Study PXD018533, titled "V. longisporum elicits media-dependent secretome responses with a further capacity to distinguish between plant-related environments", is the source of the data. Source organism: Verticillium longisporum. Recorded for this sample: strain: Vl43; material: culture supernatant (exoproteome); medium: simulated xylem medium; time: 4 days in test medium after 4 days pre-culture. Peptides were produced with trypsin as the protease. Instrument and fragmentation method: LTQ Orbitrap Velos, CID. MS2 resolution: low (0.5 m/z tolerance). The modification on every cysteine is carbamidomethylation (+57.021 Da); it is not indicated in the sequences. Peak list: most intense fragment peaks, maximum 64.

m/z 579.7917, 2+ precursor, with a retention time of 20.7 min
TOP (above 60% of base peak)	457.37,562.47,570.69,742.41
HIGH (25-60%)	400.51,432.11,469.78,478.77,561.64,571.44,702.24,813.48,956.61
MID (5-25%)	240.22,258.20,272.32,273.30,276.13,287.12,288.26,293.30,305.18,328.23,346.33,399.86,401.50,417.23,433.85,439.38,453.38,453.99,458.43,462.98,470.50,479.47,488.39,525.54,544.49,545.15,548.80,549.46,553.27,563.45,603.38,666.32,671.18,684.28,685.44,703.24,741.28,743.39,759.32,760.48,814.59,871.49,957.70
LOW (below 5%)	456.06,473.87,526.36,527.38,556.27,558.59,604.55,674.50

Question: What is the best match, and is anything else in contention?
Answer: TTE[Methyl]AGDLGPQR
Confidence: probable, 90%

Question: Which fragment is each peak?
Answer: b3-H2O+ at 328.23, b3+ at 346.33, y3+ at 400.51, y3+ M+1 at 401.50, b4+ at 417.23, y4-H2O+ at 439.38, y4+ at 457.37, y4+ M+1 at 458.43, y9++ at 478.77, y5-NH3+ at 553.27, b7-H2O+ at 684.28, b7+ at 702.24, b7+ M+1 at 703.24, b8-H2O+ at 741.28, y7+ at 742.41, y7+ M+1 at 743.39, b8+ at 759.32, b8+ M+1 at 760.48, y8+ at 813.48, y8+ M+1 at 814.59, y9+ at 956.61, y9+ M+1 at 957.70